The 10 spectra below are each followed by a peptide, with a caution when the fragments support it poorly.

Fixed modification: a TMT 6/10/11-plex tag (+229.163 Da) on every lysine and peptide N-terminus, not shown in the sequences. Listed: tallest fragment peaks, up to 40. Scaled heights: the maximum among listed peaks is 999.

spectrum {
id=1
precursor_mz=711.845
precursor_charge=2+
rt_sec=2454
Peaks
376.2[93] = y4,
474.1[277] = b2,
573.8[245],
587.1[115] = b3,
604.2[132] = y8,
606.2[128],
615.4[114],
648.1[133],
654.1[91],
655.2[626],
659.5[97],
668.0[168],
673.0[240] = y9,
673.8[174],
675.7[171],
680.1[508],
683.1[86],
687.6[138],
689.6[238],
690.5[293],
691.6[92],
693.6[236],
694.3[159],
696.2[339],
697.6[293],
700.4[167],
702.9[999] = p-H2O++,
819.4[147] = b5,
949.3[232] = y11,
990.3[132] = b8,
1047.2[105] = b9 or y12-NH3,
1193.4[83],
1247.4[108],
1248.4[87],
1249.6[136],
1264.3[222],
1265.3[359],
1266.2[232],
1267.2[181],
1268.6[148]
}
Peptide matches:
1. EDIYS[-18.0106]GGGGGGSR [0.85]
Monoisotopic mass: 1421.6738 Da
Explained intensity: 29%
Protein: Heterogeneous nuclear ribonucleoprotein A0 (HNRNPA0, Q13151)
Protein positions: 177-189

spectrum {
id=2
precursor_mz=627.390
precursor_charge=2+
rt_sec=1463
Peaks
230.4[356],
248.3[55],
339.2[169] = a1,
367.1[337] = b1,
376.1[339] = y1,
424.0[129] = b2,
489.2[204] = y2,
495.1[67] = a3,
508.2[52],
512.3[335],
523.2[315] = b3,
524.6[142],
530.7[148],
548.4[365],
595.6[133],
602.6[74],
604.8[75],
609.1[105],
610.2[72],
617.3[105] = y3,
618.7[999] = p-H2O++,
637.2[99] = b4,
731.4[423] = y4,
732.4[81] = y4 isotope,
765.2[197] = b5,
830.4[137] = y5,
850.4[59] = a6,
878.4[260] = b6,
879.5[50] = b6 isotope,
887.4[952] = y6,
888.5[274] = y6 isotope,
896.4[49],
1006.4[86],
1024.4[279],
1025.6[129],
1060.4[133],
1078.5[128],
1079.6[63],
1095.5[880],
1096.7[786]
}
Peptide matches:
1. HGVNQLK [0.99]
Monoisotopic mass: 1252.7658 Da
Explained intensity: 54%
Protein: Large ribosomal subunit protein eL15 (RPL15, P61313)
Protein positions: 87-93

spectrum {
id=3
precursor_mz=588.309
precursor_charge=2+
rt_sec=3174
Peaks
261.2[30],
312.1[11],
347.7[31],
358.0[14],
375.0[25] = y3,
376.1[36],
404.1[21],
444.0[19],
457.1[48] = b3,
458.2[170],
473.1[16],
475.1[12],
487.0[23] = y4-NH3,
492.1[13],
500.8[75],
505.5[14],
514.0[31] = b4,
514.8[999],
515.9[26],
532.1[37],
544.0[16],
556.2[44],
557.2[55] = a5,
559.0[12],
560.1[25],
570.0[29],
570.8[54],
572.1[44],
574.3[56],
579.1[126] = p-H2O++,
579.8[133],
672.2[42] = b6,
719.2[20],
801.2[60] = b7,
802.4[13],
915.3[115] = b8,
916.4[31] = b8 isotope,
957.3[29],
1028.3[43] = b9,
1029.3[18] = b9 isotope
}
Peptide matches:
1. GGIGASENLE [0.99]
Monoisotopic mass: 1174.6033 Da
Explained intensity: 24%
Protein: Protein transport protein Sec16A (SEC16A, O15027)
Protein positions: 783-792

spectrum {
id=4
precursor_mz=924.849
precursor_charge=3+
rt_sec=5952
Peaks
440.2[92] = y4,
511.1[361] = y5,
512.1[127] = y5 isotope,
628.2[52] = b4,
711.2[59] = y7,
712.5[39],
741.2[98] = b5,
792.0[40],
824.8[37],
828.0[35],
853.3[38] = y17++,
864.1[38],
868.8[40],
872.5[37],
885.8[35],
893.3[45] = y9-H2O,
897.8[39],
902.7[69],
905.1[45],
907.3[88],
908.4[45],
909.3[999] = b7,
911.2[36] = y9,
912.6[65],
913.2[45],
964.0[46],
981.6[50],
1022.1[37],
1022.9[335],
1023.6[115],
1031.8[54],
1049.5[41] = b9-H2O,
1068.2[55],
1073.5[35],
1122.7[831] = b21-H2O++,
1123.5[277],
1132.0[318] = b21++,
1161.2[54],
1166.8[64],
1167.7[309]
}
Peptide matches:
1. PSLTLPASAPGPEEALTTVTVAPAPR [0.85]
Monoisotopic mass: 2771.5272 Da
Explained intensity: 59%
Protein: Protein PRRC2A (PRRC2A, P48634)
Protein positions: 1275-1300

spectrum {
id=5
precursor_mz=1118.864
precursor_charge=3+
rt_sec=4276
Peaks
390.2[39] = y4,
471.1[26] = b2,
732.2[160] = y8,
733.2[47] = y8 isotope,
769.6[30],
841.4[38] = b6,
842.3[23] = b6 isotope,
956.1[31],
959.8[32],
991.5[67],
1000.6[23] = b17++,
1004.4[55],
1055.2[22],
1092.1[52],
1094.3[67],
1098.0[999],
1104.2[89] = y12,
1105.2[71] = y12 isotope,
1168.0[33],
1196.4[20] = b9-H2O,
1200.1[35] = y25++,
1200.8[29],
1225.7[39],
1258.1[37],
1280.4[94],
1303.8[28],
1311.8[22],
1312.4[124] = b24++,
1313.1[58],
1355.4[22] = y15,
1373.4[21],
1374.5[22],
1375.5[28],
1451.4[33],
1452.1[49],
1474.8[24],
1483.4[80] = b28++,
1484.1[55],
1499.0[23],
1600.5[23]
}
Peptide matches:
1. LQAALDDEEAGGRPAM[+15.9949]EPGN[-17.0265]GSLDLGGDSAGR [0.35]

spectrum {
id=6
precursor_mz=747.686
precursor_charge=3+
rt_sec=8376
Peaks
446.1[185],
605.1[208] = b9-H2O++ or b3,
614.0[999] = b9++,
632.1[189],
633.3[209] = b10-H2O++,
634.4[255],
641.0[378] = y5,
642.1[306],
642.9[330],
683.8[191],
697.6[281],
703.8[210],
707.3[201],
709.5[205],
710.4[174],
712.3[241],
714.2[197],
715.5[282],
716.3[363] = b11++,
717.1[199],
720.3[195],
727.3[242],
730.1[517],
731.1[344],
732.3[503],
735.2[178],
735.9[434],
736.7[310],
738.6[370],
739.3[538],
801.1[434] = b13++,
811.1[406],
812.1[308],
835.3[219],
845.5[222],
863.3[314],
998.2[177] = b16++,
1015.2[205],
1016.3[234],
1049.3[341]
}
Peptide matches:
1. NNFSDTGNFGFGIQEHID [0.75]

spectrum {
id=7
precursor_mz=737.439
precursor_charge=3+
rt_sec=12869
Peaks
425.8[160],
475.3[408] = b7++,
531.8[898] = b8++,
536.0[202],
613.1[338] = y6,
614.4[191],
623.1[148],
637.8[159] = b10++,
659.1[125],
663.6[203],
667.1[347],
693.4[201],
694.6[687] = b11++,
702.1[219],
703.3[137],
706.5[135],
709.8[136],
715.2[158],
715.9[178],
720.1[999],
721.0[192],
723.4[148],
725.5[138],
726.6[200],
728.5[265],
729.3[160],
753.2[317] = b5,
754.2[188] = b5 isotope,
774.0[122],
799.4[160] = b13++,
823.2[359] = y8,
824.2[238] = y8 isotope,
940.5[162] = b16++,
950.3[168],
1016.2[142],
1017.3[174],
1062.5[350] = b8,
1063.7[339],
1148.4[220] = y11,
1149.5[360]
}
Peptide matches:
1. VPDVLPVLPDLPLPAIQAN [0.90]
Monoisotopic mass: 2209.2925 Da
Explained intensity: 43%
Protein: Elongin-A (ELOA, Q14241)
Protein positions: 476-494

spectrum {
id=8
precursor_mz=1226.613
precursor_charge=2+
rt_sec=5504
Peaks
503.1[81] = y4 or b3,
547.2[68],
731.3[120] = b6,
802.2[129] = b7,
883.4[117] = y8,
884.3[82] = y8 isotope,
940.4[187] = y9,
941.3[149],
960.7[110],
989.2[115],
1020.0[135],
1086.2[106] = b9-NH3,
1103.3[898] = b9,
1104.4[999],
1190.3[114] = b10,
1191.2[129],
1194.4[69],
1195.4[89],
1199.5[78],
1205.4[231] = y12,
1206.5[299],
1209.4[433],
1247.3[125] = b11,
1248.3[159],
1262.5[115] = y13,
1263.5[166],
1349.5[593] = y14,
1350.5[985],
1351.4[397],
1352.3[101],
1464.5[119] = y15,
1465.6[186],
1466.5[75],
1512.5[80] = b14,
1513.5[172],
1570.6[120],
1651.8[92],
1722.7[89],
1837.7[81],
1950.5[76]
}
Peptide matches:
1. EGSGGNAWDSGPPAGPGILAWGR[+14.0157] [0.35]

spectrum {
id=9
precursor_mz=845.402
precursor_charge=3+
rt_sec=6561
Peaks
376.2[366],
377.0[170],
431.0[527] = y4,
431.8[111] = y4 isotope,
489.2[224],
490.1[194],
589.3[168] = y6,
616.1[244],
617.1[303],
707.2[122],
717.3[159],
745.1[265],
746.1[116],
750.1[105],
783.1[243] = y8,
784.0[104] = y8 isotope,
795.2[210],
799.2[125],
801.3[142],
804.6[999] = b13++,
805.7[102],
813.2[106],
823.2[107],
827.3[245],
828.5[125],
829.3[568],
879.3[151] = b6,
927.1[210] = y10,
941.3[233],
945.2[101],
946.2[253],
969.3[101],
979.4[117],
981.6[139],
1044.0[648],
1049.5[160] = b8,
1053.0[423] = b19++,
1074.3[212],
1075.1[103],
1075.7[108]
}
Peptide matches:
1. NVMSAFGLTDDQVSGPPSAPAED [0.90]
Monoisotopic mass: 2533.1845 Da
Explained intensity: 34%
Protein: Protein TFG (TFG, Q92734)
Protein positions: 180-202

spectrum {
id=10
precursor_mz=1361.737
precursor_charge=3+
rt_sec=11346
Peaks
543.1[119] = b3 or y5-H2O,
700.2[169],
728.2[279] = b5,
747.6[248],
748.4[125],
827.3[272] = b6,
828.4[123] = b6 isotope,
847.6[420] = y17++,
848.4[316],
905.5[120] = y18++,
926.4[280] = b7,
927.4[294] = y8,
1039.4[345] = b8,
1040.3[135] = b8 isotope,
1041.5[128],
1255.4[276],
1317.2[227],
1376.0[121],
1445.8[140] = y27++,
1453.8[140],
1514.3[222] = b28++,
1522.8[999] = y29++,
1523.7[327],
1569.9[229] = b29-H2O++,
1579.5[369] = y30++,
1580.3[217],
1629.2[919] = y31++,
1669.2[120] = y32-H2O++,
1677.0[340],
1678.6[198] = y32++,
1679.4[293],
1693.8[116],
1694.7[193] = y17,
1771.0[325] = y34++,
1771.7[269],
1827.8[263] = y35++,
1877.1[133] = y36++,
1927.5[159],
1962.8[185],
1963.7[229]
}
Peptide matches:
1. TVLGQVVLPGEELLLPEQEDAEGPGGAVERPLSLN[+0.9840]AR [0.60]
2. TVLGQVVLPGEELLLPEQEDAEGPGGAVERPLSLNAR as its M+1 isotope [0.10]
3. TVLGQVVLPGEELLLPEQ[+0.9840]EDAEGPGGAVERPLSLNAR [0.10]

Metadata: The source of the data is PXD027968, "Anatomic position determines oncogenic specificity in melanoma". The origin of the sample is Homo sapiens. The study asks why CRKL amplification drives acral melanoma and identifies CRKL interaction partners by immunoprecipitation mass spectrometry. A melanoma cell line overexpressing V5-tagged CRKL was compared with one overexpressing untagged CRKL, with anti-V5 pull-downs in replicates combined into one TMT11-plex set. Recorded for this sample: strain: WM3918; material: melanoma cells; genotype: CRKL overexpression; extract: anti-V5 immunoprecipitation; multiplexed groups: V5-tagged CRKL bait (6 replicates) and untagged CRKL control (5 replicates). Digestion of the proteins employed trypsin. Measured on Orbitrap Fusion Lumos (CID). Low-resolution MS/MS; allow 0.5 m/z on fragment masses.